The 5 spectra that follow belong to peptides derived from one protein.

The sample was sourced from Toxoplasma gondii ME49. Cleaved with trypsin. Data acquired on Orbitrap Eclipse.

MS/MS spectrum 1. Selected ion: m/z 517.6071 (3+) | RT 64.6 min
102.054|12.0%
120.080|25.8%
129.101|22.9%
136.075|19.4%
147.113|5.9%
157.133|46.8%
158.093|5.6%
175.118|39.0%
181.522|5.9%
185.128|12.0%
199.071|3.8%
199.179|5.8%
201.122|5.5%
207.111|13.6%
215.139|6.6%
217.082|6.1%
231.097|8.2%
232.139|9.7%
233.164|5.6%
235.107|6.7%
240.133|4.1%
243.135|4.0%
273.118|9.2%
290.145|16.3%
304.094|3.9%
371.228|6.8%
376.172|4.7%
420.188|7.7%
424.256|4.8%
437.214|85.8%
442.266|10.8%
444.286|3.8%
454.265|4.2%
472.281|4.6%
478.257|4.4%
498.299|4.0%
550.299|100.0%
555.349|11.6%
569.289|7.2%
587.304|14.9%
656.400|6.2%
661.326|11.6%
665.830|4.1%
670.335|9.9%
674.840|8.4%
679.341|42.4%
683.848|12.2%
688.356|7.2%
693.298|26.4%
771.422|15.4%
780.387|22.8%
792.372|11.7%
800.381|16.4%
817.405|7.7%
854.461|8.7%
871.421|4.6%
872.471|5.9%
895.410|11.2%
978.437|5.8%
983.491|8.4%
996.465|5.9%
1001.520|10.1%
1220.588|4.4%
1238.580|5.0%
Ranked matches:
* AIKELTDTELFDR 0.99
Explained peaks:
102.054 imm E
120.080 imm F
157.133 a2+
158.093 y1-NH3+
175.118 y1+
185.128 b2+
199.071 TD-H2O internal
215.139 LT internal
217.082 TD internal
231.097 TE internal
243.135 EL internal
273.118 y2-NH3+
290.145 y2+
371.228 IKE internal
420.188 y3-NH3+
424.256 b4-H2O+
437.214 y3+
442.266 b4+
550.299 y4+
555.349 b5+
656.400 b6+
661.326 y5-H2O+
674.840 y11-H2O++
679.341 y5+
683.848 y11++
771.422 b7+
780.387 y6+
854.461 b8-H2O+
872.471 b8+
895.410 y7+
978.437 y8-H2O+
983.491 b9-H2O+
996.465 y8+
1001.520 b9+
1220.588 y10-H2O+
1238.580 y10+

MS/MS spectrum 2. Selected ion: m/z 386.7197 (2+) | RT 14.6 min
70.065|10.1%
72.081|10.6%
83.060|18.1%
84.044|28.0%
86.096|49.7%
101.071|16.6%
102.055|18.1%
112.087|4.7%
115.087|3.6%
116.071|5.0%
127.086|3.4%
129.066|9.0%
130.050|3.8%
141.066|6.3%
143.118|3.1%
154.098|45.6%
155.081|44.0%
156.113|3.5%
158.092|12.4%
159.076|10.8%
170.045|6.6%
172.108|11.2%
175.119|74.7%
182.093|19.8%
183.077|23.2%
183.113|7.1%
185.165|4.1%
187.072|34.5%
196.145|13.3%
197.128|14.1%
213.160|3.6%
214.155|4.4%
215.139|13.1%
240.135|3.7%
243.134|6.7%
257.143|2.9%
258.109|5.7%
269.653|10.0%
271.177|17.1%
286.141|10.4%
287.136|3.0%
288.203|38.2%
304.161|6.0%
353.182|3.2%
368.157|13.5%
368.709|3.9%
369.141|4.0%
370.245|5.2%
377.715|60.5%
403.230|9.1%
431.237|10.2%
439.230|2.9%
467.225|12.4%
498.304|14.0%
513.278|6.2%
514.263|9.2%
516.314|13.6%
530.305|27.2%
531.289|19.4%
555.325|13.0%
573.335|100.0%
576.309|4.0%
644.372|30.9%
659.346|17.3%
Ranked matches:
* QAGEVLR 0.98
Explained peaks:
72.081 imm V
84.044 imm E-H2O
86.096 imm L/I
101.071 a1+
102.055 imm E
112.087 imm R-NH3
129.066 AG internal
158.092 y1-NH3+
159.076 GE-CO internal
172.108 a2+
175.119 y1+
182.093 b2-H2O+
183.077 b2-NH3+
185.165 VL-CO internal
187.072 GE internal
213.160 VL internal
258.109 AGE internal
271.177 y2-NH3+
286.141 GEV internal
288.203 y2+
368.157 b4-H2O+
369.141 b4-NH3+
370.245 y3-NH3+
377.715 precursor-H2O++
467.225 b5-H2O+
498.304 y4-H2O+
516.314 y4+
555.325 y5-H2O+
573.335 y5+
644.372 y6+

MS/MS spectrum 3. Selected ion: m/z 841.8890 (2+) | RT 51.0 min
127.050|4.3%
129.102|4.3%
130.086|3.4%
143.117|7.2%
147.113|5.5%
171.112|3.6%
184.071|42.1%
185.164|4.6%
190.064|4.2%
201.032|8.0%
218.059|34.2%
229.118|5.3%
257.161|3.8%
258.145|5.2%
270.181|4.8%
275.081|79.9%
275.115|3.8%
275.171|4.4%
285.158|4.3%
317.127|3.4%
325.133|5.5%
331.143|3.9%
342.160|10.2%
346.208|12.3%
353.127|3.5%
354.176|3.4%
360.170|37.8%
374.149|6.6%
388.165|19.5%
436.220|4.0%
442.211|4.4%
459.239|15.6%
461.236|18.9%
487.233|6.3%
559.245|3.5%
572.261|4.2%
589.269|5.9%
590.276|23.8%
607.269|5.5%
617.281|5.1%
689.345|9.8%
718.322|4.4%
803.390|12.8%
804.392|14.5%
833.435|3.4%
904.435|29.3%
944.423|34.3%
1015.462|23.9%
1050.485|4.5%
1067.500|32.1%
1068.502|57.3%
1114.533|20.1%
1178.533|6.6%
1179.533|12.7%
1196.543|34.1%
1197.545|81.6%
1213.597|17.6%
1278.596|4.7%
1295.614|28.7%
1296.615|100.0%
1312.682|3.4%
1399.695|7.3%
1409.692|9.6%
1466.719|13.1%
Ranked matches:
* GC(cam)GIVEYTNVEDAQK 0.99
Explained peaks:
129.102 y1-H2O+
130.086 y1-NH3+
147.113 y1+
190.064 a2+
218.059 b2+
257.161 y2-H2O+
258.145 y2-NH3+
270.181 GIV internal
275.081 b3+
275.171 y2+
331.143 C(cam)GI internal
346.208 y3+
360.170 a4+
388.165 b4+
459.239 a5+
461.236 y4+
487.233 b5+
590.276 y5+
689.345 y6+
803.390 y7+
904.435 y8+
1067.500 y9+
1178.533 y10-H2O+
1196.543 y10+
1278.596 y11-NH3+
1295.614 y11+
Likely interfering peptide: QGVSVVVAPETPC(cam)QGR (2+, m/z 842.43): b3+ 285.158, y5+ 617.281, y8+ 944.423, y9+ 1015.462, y10+ 1114.533, y11+ 1213.597, y13+ 1399.695

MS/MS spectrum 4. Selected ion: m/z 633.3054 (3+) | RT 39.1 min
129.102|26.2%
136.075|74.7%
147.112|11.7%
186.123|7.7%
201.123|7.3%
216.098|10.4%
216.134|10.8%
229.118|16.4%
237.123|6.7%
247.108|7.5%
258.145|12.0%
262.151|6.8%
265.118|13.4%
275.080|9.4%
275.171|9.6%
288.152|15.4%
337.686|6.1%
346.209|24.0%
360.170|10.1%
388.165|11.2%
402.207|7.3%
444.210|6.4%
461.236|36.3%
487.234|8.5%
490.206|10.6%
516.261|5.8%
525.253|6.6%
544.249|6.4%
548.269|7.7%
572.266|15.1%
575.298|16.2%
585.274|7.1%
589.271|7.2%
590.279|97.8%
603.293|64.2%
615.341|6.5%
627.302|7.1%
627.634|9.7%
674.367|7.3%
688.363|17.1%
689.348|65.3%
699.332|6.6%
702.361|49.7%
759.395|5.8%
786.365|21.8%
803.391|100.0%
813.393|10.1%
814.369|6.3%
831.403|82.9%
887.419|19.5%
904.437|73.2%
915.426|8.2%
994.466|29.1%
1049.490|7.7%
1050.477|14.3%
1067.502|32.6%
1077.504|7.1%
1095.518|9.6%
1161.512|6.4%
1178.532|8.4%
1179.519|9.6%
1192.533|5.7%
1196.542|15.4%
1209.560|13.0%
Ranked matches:
* SKGC(cam)GIVEYTNVEDAQK 0.99
Explained peaks:
129.102 y1-H2O+
136.075 imm Y
147.112 y1+
186.123 KG internal
201.123 VE-CO internal
216.098 TN internal
216.134 b2+
229.118 VE internal
237.123 YT-CO internal
247.108 YT-H2O internal
258.145 y2-NH3+
265.118 YT internal
275.080 GC(cam)G internal
275.171 y2+
346.209 y3+
388.165 GC(cam)GI internal
444.210 y4-NH3+
461.236 y4+
490.206 b5+
525.253 y9-H2O++
572.266 y5-H2O+
575.298 a6+
590.279 y5+
603.293 b6+
627.302 precursor-H2O+++
627.634 precursor-NH3+++
674.367 a7+
689.348 y6+
702.361 b7+
786.365 y7-NH3+
803.391 y7+
814.369 b8-NH3+
831.403 b8+
887.419 y8-NH3+
904.437 y8+
994.466 b9+
1049.490 y9-H2O+
1050.477 y9-NH3+
1067.502 y9+
1077.504 b10-H2O+
1095.518 b10+
1178.532 y10-H2O+
1179.519 y10-NH3+
1192.533 b11-NH3+
1196.542 y10+
1209.560 b11+

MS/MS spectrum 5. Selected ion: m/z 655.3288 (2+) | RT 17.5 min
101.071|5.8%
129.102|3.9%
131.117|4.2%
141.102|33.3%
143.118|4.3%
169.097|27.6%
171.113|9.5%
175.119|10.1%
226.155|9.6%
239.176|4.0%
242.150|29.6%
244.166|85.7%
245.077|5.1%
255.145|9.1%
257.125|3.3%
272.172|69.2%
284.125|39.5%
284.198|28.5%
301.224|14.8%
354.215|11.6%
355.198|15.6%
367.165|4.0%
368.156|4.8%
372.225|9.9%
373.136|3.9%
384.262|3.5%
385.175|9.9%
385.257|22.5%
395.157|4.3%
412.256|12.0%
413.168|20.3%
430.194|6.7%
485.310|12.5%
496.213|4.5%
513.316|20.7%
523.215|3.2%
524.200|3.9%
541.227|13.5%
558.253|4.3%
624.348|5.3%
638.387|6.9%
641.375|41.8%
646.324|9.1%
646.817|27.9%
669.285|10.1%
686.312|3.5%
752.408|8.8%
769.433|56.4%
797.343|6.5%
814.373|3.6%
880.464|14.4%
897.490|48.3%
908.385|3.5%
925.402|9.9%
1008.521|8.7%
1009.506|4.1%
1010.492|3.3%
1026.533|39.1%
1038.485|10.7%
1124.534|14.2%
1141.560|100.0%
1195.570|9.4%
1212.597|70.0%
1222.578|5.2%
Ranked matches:
* PADEQQQQLPR 0.99
Explained peaks:
101.071 imm Q
141.102 a2+
169.097 b2+
175.119 y1+
242.150 QL internal
245.077 DE internal
255.145 y2-NH3+
257.125 QQ internal
272.172 y2+
284.125 b3+
373.136 DEQ internal
385.175 a4+
385.257 y3+
395.157 b4-H2O+
413.168 b4+
513.316 y4+
523.215 b5-H2O+
524.200 b5-NH3+
541.227 b5+
624.348 y5-NH3+
641.375 y5+
646.324 precursor-H2O++
646.817 precursor-NH3++
669.285 b6+
752.408 y6-NH3+
769.433 y6+
797.343 b7+
880.464 y7-NH3+
897.490 y7+
925.402 b8+
1008.521 y8-H2O+
1009.506 y8-NH3+
1010.492 a9+
1026.533 y8+
1038.485 b9+
1124.534 y9-NH3+
1141.560 y9+
1195.570 y10-NH3+
1212.597 y10+

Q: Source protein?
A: RNA recognition motif-containing protein (TGME49_262620, A0A125YHM2).

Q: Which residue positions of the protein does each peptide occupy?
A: PADEQQQQLPR (2-12), QAGEVLR (44-50), SKGCGIVEYTNVEDAQK (61-77), GCGIVEYTNVEDAQK (63-77), AIKELTDTELFDR (78-90).

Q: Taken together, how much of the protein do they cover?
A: 48/293 residues (16%).